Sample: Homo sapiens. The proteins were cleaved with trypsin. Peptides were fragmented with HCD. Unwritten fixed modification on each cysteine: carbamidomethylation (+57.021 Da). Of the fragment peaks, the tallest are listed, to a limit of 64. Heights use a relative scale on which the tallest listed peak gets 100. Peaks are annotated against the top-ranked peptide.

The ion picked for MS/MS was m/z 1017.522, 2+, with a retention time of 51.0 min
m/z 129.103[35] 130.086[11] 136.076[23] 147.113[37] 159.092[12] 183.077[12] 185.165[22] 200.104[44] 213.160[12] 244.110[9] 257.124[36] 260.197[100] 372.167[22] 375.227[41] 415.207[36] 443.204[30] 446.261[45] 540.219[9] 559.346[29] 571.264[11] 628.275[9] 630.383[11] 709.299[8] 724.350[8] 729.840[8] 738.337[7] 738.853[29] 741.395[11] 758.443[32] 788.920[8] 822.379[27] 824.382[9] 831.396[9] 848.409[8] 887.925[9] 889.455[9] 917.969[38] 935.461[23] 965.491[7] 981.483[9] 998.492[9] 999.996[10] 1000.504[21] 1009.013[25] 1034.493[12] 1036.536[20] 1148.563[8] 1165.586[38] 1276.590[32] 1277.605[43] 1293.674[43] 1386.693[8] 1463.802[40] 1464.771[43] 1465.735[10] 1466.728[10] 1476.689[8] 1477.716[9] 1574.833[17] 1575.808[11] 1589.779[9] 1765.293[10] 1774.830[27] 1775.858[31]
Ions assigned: y1+ +K = 147.113 | y2+ +L = 260.197 | y3+ +D = 375.227 | y4+ +A = 446.261 | y5+ +L = 559.346 | y6+ +A = 630.383 | y7+ +Q = 758.443 | y9+ +YD = 1036.536 | y10+ +E = 1165.586 | y11+ +K = 1293.674 | y13+ +GL = 1463.802 | y15++ +WQ = 889.455 | y16++ +G = 917.969 | b2+ +AQ = 200.104 | b3+ +G = 257.124 | b4+ +W = 443.204 | b5+ +Q = 571.264 | b6+ +G = 628.275 | b9+ +LKE = 998.492 | b11+ +YD = 1276.590 | b13++ +QA = 738.337 | b16+ +LAD = 1774.830 | b16++ = 887.925 | y1-H2O+ = 129.103 | y1-NH3+ = 130.086 | y10-NH3+ = 1148.563 | y14-NH3+ = 1574.833 | b2-NH3+ = 183.077 | b7-NH3+ = 724.350 | b9-NH3+ = 981.483 | b13-NH3++ = 729.840 | b17-H2O++ = 935.461 | a4+ = 415.207 | prec-NH3++ = 1009.013 | int(GW) = 244.110 | int(QGW) = 372.167 | imm Y = 136.076 | imm W = 159.092
Top candidate: AQGWQGLKEYDQALADLK, high, 99%
Chemical formula: C91H140N24O29; Monoisotopic mass: 2033.0218 Da; Intensity explained: 71%; From protein: Peptidyl-prolyl cis-trans isomerase D (PPID, Q08752); Residues the ladder does not order: A1-Q2, Y10-D11